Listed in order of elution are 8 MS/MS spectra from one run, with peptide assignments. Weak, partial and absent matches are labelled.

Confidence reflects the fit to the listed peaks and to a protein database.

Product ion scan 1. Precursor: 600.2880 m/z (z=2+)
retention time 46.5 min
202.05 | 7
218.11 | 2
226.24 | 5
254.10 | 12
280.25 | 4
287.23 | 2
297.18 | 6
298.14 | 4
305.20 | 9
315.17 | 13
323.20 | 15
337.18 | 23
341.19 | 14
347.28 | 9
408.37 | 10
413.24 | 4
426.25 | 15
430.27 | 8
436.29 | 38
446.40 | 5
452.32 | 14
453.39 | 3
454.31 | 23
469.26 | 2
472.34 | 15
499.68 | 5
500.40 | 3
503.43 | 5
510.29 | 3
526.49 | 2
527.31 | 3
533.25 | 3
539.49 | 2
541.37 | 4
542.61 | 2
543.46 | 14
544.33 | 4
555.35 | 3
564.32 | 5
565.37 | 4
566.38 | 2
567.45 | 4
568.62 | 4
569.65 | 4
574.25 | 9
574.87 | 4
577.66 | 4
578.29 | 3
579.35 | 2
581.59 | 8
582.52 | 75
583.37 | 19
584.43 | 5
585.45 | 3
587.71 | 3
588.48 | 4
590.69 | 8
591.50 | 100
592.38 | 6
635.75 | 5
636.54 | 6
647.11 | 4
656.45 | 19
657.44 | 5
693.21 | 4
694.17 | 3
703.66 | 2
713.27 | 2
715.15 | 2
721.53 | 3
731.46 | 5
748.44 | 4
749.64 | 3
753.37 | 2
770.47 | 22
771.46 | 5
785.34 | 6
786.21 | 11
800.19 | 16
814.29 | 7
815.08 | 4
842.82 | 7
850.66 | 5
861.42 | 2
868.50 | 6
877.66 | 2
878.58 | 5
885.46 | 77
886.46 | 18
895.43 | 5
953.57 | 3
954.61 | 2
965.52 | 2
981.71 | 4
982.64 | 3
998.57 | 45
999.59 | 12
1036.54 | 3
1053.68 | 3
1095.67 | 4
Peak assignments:
ion	m/z
y3	305.20
y4	452.32
y6	656.45
y7	770.47
y8	885.46
y9	998.57
y10 2+	543.46
b2	202.05
b3	315.17
b4	430.27
b5	544.33
b7	748.44
b8	895.43
b10	1053.68
b3-H2O	297.18
b4-NH3	413.24
b5-NH3	527.31
b7-NH3	731.46
b9-NH3	965.52
b10-NH3	1036.54
parent-H2O 2+	591.50
y4 isotope	453.39
y6 isotope	657.44
y7 isotope	771.46
y8 isotope	886.46
y9 isotope	999.59
ID: NSLDNGFFSAK
Certainty: confident
Next best: none found
Error: -0.3 ppm | Intensity explained: 44%

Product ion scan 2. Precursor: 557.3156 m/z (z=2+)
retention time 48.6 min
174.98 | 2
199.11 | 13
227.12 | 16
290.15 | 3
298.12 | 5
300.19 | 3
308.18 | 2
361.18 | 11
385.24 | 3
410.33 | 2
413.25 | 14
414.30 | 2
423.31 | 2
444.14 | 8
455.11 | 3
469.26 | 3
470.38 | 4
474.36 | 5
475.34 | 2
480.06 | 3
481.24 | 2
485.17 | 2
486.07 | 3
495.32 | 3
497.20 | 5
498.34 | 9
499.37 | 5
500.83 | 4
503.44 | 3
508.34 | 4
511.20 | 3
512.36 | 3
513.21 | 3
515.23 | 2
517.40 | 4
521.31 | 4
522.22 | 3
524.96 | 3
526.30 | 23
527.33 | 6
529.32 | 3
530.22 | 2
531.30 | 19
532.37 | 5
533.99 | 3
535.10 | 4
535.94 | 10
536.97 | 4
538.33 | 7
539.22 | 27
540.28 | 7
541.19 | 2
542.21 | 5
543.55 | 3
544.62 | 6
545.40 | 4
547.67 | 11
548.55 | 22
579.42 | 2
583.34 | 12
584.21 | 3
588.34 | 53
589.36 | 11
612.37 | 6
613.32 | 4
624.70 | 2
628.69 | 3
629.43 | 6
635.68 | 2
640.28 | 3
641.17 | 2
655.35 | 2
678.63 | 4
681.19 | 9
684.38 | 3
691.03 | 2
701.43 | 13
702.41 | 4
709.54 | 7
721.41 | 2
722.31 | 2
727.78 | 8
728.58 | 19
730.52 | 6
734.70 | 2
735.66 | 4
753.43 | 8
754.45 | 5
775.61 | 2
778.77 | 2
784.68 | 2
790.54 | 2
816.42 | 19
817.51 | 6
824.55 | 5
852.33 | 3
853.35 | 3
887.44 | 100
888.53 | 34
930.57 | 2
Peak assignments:
ion	m/z
y2	290.15
y3	361.18
y4	474.36
y5	531.30
y6	588.34
y7	701.43
y8	816.42
y9	887.44
b2	227.12
b3	298.12
b4	413.25
b5	526.30
b6	583.34
b7	640.28
b8	753.43
b9	824.55
y7-NH3	684.38
b5-H2O	508.34
a2	199.11
a4	385.24
a5	498.34
parent-H2O 2+	548.55
b4 isotope	414.30
b5 isotope	527.33
y5 isotope	532.37
b6 isotope	584.21
y6 isotope	589.36
y7 isotope	702.41
b8 isotope	754.45
y8 isotope	817.51
y9 isotope	888.53
ID: IIADLGGLADR
Certainty: confident
Next best: none found
Error: -2.1 ppm | Intensity explained: 60%

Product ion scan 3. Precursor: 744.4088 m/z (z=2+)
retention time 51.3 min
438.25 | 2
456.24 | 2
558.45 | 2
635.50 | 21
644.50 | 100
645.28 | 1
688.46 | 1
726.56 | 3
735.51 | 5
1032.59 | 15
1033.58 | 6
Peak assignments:
ion	m/z
y9	1032.59
y12 2+	644.50
b5	456.24
y12-H2O 2+	635.50
b5-H2O	438.25
parent-H2O 2+	735.51
y9 isotope	1033.58
ID: LSPGTPESFNVLVK
Certainty: tentative
Next best: none found

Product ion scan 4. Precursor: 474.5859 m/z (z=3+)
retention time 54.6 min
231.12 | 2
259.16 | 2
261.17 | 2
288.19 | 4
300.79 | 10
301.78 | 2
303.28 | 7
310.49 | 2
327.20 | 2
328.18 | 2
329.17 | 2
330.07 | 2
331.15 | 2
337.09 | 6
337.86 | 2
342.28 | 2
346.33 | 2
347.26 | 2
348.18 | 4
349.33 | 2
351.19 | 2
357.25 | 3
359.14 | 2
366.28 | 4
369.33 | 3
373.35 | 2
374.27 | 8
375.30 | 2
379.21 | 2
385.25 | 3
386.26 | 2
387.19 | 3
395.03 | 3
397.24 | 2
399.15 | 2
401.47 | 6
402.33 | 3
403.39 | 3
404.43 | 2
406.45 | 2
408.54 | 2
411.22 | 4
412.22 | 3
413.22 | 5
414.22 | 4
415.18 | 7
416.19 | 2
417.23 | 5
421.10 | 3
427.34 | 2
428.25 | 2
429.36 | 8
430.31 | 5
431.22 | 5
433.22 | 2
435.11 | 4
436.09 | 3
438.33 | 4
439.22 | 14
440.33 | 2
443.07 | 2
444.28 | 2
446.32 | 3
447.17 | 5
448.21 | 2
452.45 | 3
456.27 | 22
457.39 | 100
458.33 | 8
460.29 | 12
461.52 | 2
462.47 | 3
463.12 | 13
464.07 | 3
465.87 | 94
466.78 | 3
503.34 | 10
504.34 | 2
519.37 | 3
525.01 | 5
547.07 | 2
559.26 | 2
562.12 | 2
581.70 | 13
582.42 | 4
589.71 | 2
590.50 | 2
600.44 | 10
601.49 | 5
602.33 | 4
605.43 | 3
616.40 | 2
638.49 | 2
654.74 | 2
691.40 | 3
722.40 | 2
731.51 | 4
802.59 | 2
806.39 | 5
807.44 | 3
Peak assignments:
ion	m/z
y3	374.27
y4	503.34
y5	616.40
y6	731.51
b4	519.37
b6	691.40
b7	806.39
b8 2+	460.29
b10 2+ or y10-H2O 2+	581.70
y3 isotope	375.30
y4 isotope	504.34
ID: IEYITADLELNK
Certainty: fairly confident
Next best: none found
Error: -6.4 ppm | Intensity explained: 11%

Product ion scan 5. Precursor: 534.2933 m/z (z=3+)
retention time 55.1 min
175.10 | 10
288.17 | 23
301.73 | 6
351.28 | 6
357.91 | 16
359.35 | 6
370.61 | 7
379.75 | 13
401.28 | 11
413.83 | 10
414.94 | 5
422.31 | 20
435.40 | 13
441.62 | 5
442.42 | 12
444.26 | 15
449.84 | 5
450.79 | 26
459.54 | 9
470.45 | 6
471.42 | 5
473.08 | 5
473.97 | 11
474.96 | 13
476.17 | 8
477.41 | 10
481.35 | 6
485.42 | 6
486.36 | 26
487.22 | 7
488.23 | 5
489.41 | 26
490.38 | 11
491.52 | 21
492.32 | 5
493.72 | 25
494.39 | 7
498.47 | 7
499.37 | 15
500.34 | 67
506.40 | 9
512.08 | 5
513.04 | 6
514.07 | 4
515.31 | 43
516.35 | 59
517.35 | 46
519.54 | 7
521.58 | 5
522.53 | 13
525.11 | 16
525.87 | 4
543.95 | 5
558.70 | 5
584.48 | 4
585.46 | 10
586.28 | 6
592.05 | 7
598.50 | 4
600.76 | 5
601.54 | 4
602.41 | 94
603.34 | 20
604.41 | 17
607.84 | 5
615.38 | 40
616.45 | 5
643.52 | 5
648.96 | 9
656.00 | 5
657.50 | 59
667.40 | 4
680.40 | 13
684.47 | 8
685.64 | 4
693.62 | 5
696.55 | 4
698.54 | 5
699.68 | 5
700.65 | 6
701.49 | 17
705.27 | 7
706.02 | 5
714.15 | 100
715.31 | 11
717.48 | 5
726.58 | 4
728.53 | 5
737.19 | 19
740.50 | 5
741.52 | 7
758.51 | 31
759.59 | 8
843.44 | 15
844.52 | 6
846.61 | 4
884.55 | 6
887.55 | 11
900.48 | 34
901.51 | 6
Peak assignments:
ion	m/z
y1	175.10
y2	288.17
y3	401.28
y4	515.31
y5	602.41
y6	701.49
y7	758.51
y7 2+	379.75
y8	887.55
y8 2+	444.26
y9 2+	493.72
y14 2+	737.19
b5	516.35
b6	615.38
b7 2+	357.91
b8	843.44
b8 2+	422.31
b9	900.48
b9 2+	450.79
b10 2+	500.34
b13 2+	657.50
b14 2+	714.15
y8-H2O 2+	435.40
b10-H2O 2+	491.52
y5 isotope	603.34
b6 isotope	616.45
y7 isotope	759.59
b8 isotope	844.52
b9 isotope	901.51
ID: KSDNAVVEGVSNLLR
Certainty: confident
Next best: none found
Error: +0.0 ppm | Intensity explained: 59%

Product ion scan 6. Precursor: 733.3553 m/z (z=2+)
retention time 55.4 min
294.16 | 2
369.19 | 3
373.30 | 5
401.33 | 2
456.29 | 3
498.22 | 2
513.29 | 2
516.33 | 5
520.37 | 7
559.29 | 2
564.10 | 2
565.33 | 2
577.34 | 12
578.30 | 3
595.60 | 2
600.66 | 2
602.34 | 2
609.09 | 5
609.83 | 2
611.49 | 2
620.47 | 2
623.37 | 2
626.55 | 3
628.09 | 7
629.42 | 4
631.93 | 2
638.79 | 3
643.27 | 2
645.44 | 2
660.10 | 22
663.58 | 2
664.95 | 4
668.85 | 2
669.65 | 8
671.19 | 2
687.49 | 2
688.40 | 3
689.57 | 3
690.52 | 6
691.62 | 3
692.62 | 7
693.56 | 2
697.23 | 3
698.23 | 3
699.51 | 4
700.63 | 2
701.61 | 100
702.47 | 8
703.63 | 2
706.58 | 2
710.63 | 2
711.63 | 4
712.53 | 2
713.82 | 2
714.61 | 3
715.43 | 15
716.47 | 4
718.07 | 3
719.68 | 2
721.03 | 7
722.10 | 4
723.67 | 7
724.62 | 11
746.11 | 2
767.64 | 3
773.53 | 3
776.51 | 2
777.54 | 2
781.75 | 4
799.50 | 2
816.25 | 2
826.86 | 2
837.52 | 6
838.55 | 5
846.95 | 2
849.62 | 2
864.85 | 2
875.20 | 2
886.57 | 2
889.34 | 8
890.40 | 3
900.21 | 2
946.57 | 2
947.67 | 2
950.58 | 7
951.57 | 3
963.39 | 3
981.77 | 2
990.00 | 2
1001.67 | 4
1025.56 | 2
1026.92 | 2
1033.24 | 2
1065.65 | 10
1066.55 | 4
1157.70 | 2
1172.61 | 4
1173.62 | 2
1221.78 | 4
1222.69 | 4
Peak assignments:
ion	m/z
y4	520.37
y5	577.34
y6	690.52
y7	837.52
y8	950.58
y9	1065.65
y11	1221.78
y12 2+	660.10
b4	401.33
b5	516.33
b6	629.42
b7	776.51
b9	946.57
b11	1172.61
b10-H2O	1025.56
a4	373.30
parent-H2O 2+	724.62
y5 isotope	578.30
b9 isotope	947.67
y8 isotope	951.57
y9 isotope	1066.55
b11 isotope	1173.62
y11 isotope	1222.69
ID: FPGVDIM[+15.9949]LGPEM[+15.9949]K
Certainty: confident
Next best: none found
Error: -2.2 ppm | Intensity explained: 28%

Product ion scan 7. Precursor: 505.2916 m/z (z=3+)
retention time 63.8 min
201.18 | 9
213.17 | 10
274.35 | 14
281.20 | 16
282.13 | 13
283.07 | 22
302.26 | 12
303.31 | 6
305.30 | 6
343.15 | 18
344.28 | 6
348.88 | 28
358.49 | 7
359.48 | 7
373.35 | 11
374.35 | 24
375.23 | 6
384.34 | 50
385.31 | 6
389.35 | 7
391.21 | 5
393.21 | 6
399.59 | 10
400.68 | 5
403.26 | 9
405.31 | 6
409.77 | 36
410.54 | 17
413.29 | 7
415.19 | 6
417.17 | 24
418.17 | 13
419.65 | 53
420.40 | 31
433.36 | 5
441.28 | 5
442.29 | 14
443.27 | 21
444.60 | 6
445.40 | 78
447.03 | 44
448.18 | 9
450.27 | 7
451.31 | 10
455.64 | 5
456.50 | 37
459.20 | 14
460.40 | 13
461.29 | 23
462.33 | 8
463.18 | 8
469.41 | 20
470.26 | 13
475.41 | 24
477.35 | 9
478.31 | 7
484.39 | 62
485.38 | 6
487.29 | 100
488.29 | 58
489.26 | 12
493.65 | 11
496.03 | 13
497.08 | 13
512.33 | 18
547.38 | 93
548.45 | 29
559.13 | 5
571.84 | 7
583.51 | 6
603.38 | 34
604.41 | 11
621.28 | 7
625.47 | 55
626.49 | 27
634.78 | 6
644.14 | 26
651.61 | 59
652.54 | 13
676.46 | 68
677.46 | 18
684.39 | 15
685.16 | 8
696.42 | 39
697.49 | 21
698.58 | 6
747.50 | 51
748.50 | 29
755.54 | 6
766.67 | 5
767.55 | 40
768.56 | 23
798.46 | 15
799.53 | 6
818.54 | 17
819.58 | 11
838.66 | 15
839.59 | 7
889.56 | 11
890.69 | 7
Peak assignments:
ion	m/z
y4	450.27
y5	547.38
y5 2+	274.35
y6	676.46
y7	747.50
y7 2+	374.35
y8	818.54
y8 2+	409.77
y9	889.56
y9 2+	445.40
y13 2+	651.61
b2	213.17
b4	441.28
b5	512.33
b6	625.47
b7	696.42
b7 2+	348.88
b8	767.55
b8 2+	384.34
b9	838.66
b9 2+	419.65
b10 2+	484.39
b14 2+	684.39
y4-NH3	433.36
y5 isotope	548.45
b6 isotope	626.49
y6 isotope	677.46
b7 isotope	697.49
y7 isotope	748.50
b8 isotope	768.56
y8 isotope	819.58
b9 isotope	839.59
y9 isotope	890.69
ID: LVVEAIAAAEPFGVK
Certainty: confident
Next best: none found
Error: -1.5 ppm | Intensity explained: 52%

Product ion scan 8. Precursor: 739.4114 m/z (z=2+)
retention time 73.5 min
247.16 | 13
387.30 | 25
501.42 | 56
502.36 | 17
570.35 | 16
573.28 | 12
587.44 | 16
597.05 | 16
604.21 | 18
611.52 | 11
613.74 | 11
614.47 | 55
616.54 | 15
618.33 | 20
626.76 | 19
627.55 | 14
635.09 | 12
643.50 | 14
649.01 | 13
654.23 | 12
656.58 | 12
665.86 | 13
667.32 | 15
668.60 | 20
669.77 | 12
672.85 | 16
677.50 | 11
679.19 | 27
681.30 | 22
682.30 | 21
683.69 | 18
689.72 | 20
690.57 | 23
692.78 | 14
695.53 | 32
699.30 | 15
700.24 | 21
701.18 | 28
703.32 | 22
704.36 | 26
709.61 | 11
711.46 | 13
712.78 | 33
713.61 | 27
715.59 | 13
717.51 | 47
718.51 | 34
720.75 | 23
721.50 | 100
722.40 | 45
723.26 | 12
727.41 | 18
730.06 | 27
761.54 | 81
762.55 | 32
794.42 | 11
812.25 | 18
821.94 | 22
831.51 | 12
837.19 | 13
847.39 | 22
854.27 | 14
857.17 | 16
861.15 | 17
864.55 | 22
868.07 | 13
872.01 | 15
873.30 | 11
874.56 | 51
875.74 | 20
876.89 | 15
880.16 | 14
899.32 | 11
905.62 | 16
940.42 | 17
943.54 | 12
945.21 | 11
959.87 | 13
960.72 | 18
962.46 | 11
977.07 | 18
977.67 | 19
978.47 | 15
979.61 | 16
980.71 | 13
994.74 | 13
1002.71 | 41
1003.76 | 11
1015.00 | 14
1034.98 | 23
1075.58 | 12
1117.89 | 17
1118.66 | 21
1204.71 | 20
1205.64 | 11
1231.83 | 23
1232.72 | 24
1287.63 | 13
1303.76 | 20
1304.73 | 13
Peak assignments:
ion	m/z
y3	387.30
y4	501.42
y5	614.47
y6	761.54
y7	874.56
y8	1002.71
y10	1231.83
y10 2+	616.54
b2	247.16
b6	717.51
b7	864.55
b8	977.67
b10	1204.71
b11	1303.76
y4 isotope	502.36
y6 isotope	762.55
y7 isotope	875.74
y8 isotope	1003.76
b10 isotope	1205.64
b11 isotope	1304.73
ID: VFNDQLFLNLVR
Certainty: confident
Next best: none found
Error: -0.4 ppm | Intensity explained: 29%

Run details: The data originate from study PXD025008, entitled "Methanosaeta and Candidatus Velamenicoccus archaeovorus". Sample conditions: run type: fraction series; organism: Methanosaeta and Candidatus Velamenicoccus archaeovorus (enrichment culture); material: cells; medium: methanogenic medium with limonene as carbon source; fraction: gel slice 02. Digestion: trypsin. Data were collected with CID fragmentation on LTQ Orbitrap Velos. MS2 resolution: low (0.5 m/z tolerance).